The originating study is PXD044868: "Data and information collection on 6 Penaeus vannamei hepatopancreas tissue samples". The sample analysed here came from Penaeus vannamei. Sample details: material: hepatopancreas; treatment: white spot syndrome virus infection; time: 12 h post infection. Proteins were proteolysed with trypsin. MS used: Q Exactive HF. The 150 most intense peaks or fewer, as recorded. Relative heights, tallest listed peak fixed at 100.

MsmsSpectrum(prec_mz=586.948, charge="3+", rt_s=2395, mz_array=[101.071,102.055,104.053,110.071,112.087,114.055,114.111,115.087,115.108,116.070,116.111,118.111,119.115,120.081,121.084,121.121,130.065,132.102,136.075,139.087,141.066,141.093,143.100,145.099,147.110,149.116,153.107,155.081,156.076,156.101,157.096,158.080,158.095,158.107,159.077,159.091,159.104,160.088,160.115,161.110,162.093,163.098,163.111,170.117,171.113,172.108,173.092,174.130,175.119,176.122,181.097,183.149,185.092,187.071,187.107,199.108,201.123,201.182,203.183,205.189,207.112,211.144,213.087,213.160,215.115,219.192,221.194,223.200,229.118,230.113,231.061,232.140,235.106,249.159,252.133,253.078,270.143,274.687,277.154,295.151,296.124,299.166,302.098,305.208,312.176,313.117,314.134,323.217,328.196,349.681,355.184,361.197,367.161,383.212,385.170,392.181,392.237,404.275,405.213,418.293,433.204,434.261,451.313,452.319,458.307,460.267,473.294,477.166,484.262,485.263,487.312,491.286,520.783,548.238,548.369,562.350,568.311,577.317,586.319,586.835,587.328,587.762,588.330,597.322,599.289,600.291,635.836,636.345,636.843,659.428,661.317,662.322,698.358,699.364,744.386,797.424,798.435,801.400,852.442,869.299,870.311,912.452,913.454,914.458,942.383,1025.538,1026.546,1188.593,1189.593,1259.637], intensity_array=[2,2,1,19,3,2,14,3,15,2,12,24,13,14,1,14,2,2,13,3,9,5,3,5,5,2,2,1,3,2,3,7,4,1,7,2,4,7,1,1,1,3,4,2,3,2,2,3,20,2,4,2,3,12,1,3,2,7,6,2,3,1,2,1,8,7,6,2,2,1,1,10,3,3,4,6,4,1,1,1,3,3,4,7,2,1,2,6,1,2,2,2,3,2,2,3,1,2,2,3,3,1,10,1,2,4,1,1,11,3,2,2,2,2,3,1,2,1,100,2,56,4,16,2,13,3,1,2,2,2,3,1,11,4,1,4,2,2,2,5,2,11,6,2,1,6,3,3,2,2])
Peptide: ADDPTAYIDVVDTAHR
P(correct): 99%
Mods: none; Backbone bonds with an ion: 13 of 15; Residues the ladder does not order: A1-D2, P4-T5
Fragment assignments: 118.111 reporter ion, 175.119 y1, 110.071 Imm-H, 115.108 reporter ion, 114.111 reporter ion, 121.121 reporter ion, 599.289 y5, 119.115 reporter ion, 136.075 Imm-Y, 116.111 reporter ion, 187.071 b2, 912.452 y8, 698.358 y6, 484.262 y4, 159.077 a2, 1025.538 y9, 913.454 y8 iso1, 270.143 internal PTA, 797.424 y7, 252.133 internal PTA-H2O, 302.098 b3, 158.095 y1-NH3, 699.364 y6 iso1, 600.291 y5 iso1, 1188.593 y10, 661.317 internal PTAYID, 485.263 y4 iso1, 1026.546 y9 iso1, 433.204 internal PTAY, 112.087 Imm-R-NH3, 296.124 internal DPT-H2O, 392.181 internal YID, 383.212 y3, 798.435 y7 iso1, 312.176 y2, 349.681 y6 2+, 314.134 internal DPT, 1189.593 y10 iso1, 385.170 internal DPTA, 1259.637 y11, 176.122 y1 iso1, 914.458 y8 iso2, 662.322 internal PTAYID iso1, 295.151 y2-NH3